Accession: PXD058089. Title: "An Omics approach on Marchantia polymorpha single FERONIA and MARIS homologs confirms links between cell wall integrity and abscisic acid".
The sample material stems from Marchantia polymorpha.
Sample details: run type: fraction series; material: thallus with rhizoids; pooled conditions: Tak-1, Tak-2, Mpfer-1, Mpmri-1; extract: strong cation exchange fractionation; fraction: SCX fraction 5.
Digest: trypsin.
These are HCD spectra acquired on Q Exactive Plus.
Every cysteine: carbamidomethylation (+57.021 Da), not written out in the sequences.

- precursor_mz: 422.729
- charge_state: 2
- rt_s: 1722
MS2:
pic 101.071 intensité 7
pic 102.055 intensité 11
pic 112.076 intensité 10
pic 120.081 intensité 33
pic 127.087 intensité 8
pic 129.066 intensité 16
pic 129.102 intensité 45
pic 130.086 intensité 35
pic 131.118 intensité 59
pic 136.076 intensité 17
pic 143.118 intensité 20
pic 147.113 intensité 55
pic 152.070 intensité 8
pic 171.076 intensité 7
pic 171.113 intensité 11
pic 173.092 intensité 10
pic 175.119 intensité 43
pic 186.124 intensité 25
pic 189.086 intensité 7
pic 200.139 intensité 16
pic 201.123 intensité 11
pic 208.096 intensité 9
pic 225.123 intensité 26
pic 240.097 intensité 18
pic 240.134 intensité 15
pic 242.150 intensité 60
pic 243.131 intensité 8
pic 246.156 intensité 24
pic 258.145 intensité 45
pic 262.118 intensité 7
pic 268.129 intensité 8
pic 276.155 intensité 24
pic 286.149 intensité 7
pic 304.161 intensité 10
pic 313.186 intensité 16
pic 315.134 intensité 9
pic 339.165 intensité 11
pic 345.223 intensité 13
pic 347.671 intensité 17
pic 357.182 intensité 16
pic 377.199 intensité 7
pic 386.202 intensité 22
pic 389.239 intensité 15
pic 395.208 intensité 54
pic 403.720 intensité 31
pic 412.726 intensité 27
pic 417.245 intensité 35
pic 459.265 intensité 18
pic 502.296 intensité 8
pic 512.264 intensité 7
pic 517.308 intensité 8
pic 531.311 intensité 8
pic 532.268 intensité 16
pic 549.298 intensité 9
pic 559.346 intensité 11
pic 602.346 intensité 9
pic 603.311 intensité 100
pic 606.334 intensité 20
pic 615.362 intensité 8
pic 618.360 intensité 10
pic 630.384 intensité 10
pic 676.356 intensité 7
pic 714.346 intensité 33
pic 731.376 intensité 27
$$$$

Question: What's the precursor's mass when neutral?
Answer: Using (m/z − 1.00728) × 2, the mass is 843.443 Da.

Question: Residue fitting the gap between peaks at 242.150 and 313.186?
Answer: A difference of 71.036 is observed; it matches alanine (A), residue mass 71.037.

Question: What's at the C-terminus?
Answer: Arginine, i.e. R.

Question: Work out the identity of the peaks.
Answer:
ion	m/z
y1	175.119
y2	304.161
y3	417.245
y4	532.268
y5	603.311
b2	242.150
b3	313.186
y2-H2O	286.149
y6-NH3	714.346
y6-H2O(2+)	357.182
b2-NH3	225.123
imm. Q	101.071
imm. E	102.055

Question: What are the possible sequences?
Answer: LQADLER (very strong, 99%)

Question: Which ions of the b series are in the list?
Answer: b2 and b3.

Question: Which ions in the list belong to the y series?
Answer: y1, y2, y3, y4 and y5.